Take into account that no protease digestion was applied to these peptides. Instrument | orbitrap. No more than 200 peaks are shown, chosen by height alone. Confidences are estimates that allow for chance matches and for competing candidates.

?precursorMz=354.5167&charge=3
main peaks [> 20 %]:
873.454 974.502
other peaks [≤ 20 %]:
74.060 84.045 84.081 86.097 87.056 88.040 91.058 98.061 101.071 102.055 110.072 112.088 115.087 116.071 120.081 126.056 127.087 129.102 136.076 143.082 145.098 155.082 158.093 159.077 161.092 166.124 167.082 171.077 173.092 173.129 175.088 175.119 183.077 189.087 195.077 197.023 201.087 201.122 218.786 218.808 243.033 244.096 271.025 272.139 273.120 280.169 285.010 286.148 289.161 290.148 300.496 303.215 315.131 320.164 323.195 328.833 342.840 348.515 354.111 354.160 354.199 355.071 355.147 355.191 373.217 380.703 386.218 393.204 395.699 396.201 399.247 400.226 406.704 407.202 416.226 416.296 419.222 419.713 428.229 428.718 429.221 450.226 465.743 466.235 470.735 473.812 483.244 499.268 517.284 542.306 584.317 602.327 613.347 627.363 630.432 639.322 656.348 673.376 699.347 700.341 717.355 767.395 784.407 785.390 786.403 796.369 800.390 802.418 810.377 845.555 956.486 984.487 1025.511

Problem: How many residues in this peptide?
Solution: Residue count: 9.

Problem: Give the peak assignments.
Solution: imm T 74.060; imm E-H2O 84.045; imm L/I 86.097; imm N 87.056; imm D 88.040; imm E 102.055; imm R-NH3 112.088; int. TA-CO 145.098; int. TA-H2O 155.082; y1-NH3 158.093; a2 161.092; b2-H2O 171.077; int. TA 173.092; y1 175.119; int. AE-H2O 183.077; b2 189.087; int. AE 201.087; int. EN 244.096; y2-H2O 272.139; y2-NH3 273.120; y4²⁺ 280.169; y2 290.148; int. AEN 315.131; prec-H2O³⁺ 348.515; y7-NH3²⁺ 428.718; y3-NH3 429.221; y4-NH3 542.306; y5-NH3 656.348; y5 673.376; y6-H2O 784.407; y6-NH3 785.390; y6 802.418; y7 873.454; y8-H2O 956.486; y8 974.502

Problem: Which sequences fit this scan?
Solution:
1. STAENIRDR	high